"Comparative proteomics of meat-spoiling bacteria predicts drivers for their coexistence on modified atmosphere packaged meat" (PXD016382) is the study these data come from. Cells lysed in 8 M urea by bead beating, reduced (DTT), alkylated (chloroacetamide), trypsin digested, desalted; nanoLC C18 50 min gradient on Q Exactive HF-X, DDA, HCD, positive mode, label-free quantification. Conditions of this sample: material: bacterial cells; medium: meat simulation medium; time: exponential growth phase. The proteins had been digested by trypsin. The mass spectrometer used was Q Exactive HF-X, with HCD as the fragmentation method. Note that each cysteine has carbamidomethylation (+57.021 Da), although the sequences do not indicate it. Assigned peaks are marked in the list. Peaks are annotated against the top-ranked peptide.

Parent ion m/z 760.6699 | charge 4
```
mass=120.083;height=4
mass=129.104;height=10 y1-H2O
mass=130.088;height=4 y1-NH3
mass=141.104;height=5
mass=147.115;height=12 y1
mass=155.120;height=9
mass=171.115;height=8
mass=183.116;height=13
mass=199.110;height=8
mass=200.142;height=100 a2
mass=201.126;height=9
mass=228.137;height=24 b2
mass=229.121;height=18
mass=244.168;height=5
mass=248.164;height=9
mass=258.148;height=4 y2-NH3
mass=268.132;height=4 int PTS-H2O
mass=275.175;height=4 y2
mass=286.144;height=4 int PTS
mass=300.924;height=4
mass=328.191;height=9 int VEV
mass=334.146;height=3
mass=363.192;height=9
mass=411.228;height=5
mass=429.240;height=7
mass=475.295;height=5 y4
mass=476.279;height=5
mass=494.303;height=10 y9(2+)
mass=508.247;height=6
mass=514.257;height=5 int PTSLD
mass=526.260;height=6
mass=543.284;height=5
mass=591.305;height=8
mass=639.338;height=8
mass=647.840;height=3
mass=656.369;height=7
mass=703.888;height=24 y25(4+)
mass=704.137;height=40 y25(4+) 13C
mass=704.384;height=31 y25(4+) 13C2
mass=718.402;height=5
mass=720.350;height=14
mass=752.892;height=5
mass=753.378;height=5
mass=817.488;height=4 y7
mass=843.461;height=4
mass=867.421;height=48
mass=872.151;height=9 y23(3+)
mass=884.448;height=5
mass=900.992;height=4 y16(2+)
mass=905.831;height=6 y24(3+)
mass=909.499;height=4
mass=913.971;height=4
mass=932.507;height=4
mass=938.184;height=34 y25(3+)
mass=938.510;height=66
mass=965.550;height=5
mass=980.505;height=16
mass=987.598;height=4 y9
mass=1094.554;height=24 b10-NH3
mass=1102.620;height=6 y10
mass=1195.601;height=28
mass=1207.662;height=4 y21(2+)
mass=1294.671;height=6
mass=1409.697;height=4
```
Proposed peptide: NIPTSLDEQIKVEVEELDGLDKVSIQK - good, 90%
Modifications: none | Monoisotopic mass: 3038.6023 Da | Share of listed intensity explained: 50% | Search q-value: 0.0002 | From protein: Bifunctional protein PyrR (pyrR, A0AAW9JTK8) | Taxon: Carnobacterium maltaromaticum | Residues whose order the peaks leave open: N1-I2, S5-L6, D7-K11, V12-L17, G19-L20, D21-V23, S24-I25